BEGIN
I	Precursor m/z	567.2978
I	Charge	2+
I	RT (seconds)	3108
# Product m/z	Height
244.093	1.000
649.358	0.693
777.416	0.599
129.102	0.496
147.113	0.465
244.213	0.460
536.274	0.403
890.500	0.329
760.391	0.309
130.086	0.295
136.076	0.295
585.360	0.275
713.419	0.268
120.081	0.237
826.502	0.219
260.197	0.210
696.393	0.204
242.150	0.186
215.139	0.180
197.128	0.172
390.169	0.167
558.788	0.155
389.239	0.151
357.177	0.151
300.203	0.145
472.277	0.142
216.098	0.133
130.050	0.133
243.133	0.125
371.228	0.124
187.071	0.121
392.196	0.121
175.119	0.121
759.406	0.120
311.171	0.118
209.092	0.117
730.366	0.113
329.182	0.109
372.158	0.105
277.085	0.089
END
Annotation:
y1-H2O	129.102
y1-NH3	130.086
y1	147.113
GE internal	187.071
EL-CO internal	215.139
a3	216.098
LQ internal	242.150
EL internal	243.133
b3	244.093
y2	260.197
M[+15.9949]E internal	277.085
a4	329.182
b4	357.177
y3-H2O	371.228
IM[+15.9949]E-H2O internal	372.158
y3	389.239
IM[+15.9949]E internal	390.169
y4-CH4SO	472.277
y4	536.274
p-NH3++	558.788
y5-CH4SO	585.360
y5	649.358
y6-CH4SO	713.419
y6-H2O	759.406
y6-NH3	760.391
y6	777.416
y7-CH4SO	826.502
y7	890.500
Best match: GGELQIM[+15.9949]ELK, 99%
PTMs: oxidation on M7 | Molecular formula: C48H84N12O17S | Monoisotopic mass: 1132.5798 Da | Error: +1.1 ppm | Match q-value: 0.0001 | Protein match: Glutamate synthase beta subunit, putative (EHI_110520, C4LUA1) | Residues: 105-114 | Protein's organism: Entamoeba histolytica | Measured neutral mass: 1132.581 Da

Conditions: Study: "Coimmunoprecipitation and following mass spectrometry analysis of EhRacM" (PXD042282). organism=Entamoeba histolytica HM-1:IMSS. Proteins were subjected to digestion with trypsin. Mass spectrometer: Orbitrap Fusion Lumos.